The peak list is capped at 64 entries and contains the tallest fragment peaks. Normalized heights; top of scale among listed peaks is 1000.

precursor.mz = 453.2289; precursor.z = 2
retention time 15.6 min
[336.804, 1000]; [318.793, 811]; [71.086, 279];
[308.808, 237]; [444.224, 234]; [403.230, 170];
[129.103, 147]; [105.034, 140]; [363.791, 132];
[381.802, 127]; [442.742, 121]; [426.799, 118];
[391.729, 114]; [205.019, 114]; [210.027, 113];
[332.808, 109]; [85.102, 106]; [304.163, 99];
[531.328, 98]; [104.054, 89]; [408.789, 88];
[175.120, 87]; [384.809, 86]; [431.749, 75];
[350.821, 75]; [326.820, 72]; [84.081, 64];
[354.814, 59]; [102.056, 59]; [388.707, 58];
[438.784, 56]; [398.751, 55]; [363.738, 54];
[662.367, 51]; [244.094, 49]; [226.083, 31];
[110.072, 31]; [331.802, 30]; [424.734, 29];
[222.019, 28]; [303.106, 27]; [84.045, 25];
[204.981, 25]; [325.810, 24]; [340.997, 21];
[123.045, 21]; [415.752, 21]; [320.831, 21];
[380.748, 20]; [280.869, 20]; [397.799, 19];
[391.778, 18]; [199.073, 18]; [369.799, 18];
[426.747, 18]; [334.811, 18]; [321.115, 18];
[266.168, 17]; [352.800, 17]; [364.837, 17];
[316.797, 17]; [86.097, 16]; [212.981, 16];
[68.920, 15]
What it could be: {"ENMKVER": "very high, 99%"}
Mods: none
Chemical formula: C36H64N12O13S
Monoisotopic mass: 904.4437 Da
Matched intensity: 19%
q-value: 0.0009
Protein: DNA/RNA-binding protein Alba-like domain-containing protein (Tc00.1047053510877.30, Q4DPV7)
Position in protein: 110-116
Protein's organism: Trypanosoma cruzi
Assignments: 175.120 y1, 304.163 y2, 403.230 y3, 531.328 y4, 266.168 y4++, 662.367 y5, 388.707 y6++, 244.094 b2, 226.083 b2-H2O, 102.056 a1, 444.224 parent-H2O++, 84.045 imm(E-H2O), 84.081 imm(K-NH3), 104.054 imm(M)

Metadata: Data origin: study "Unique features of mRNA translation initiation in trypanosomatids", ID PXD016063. Organisms in this study: Leishmania tarentolae and Trypanosoma cruzi strain CL Brener. Peptides were produced with trypsin as the protease. Note that the instrument was Q Exactive.